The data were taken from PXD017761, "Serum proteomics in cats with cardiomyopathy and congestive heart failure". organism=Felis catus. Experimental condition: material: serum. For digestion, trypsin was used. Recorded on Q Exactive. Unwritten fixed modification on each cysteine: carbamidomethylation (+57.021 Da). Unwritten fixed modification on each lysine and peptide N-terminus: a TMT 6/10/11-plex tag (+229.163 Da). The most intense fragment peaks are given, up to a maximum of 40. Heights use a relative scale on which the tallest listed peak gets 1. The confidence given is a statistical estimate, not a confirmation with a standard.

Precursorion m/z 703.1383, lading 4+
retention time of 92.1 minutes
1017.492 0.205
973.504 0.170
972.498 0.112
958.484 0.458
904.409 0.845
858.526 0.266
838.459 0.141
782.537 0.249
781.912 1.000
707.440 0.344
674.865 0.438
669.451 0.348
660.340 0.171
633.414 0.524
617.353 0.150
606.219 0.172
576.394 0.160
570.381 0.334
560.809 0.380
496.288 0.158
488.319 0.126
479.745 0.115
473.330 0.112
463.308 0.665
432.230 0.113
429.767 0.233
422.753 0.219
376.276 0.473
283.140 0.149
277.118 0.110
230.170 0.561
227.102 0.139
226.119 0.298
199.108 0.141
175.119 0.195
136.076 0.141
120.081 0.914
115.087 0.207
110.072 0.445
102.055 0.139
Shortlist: {"QLVHHFEIDVDIFEPQGISK": "very high, 99%"}
Modifications: only the fixed ones
Formula: C124[13C]8H203N29[15N]2O36
Theoretical neutral mass: 2808.5216 Da
Bonds covered: 14 of 19
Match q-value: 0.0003
Protein: Inter-alpha-trypsin inhibitor heavy chain H1 (ITIH1, A0ABI8AD18)
Position in protein: 184-203
Protein's organism: Felis catus
Order taken from the database: Q1-V3, V10-D11, F13-E14, P15-Q16
Annotated peaks: imm E at 102.055, imm H at 110.072, imm F at 120.081, int(EP-CO) at 199.108, int(PQ) at 226.119, int(EP) at 227.102, intact tag at 230.170, int(FE) at 277.118, int(PQG) at 283.140, y1 at 376.276, b5++ at 422.753, y6++ at 429.767, y2 at 463.308, b6++ at 496.288, b7++ at 560.809, b3 at 570.381, y3 at 576.394, b8++ at 617.353, y4 at 633.414, b9++ at 674.865, b4 at 707.440, b11++ at 781.912, b12++ at 838.459, y6 at 858.526